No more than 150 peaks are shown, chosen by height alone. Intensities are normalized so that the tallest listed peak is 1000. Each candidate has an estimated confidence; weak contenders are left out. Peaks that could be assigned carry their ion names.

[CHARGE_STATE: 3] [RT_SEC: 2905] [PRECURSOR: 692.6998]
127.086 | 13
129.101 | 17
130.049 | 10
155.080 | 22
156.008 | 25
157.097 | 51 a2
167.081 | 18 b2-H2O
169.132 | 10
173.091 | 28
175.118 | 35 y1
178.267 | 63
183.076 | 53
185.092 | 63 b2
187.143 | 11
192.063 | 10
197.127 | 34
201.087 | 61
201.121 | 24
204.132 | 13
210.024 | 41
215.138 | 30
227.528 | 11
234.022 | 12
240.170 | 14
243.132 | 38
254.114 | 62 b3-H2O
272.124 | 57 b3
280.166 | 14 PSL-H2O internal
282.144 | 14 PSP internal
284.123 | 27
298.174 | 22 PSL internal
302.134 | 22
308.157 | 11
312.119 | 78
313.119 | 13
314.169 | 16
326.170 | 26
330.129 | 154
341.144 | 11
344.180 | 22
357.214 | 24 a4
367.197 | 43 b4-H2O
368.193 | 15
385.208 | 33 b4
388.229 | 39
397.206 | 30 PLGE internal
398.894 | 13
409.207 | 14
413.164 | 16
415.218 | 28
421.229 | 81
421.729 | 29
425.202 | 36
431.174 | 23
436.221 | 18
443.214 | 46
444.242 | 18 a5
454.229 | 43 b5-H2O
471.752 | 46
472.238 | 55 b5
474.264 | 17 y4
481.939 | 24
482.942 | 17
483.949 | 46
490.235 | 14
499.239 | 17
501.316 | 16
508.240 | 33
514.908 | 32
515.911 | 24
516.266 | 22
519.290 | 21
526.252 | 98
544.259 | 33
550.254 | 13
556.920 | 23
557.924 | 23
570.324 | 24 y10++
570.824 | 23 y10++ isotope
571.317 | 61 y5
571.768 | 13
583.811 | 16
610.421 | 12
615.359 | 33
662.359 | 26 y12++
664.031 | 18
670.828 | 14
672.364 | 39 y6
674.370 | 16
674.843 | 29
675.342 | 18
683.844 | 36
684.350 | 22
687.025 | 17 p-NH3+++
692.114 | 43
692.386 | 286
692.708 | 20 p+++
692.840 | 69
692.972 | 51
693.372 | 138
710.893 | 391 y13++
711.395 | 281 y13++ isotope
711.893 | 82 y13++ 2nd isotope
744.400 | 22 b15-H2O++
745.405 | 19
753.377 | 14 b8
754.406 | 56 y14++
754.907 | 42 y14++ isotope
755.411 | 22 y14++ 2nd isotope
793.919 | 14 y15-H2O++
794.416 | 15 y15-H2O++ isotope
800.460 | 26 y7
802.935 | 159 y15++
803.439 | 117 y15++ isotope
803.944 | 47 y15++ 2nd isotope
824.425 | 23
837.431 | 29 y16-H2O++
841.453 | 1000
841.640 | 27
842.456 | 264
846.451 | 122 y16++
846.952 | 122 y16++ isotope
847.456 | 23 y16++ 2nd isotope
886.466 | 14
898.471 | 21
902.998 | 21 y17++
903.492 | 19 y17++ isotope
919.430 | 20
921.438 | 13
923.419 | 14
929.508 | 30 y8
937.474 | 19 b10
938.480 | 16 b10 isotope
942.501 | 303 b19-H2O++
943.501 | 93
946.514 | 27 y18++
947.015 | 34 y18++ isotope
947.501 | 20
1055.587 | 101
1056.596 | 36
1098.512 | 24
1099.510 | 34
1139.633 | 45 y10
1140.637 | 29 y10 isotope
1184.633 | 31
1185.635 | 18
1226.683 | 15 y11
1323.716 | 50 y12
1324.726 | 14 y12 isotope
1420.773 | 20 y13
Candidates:
#1 SPSLSPSPPSPIEKTPLGER, probability 99%
Matched intensity: 41%
From protein: Microtubule-associated protein 1B (Map1b, P14873)
Protein positions: 1251-1270
Neutral mass: 2075.078 Da
Likely interfering peptide: EAELTPENIAAAR, 2+, precursor 692.86. Ions: b2 201.087, b3 330.129, y4 388.229, b4 443.214, y5 501.316, b5 544.259, y6 615.359, y8 841.453, y10 1055.587

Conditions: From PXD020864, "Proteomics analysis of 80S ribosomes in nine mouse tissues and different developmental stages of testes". Organism: Mus musculus. Sample details: material: brain; time: adult; extract: 80S ribosome (monosome) proteins. Proteins were subjected to digestion with trypsin. For these measurements the instrument was Orbitrap Fusion Lumos and fragmentation was done by HCD.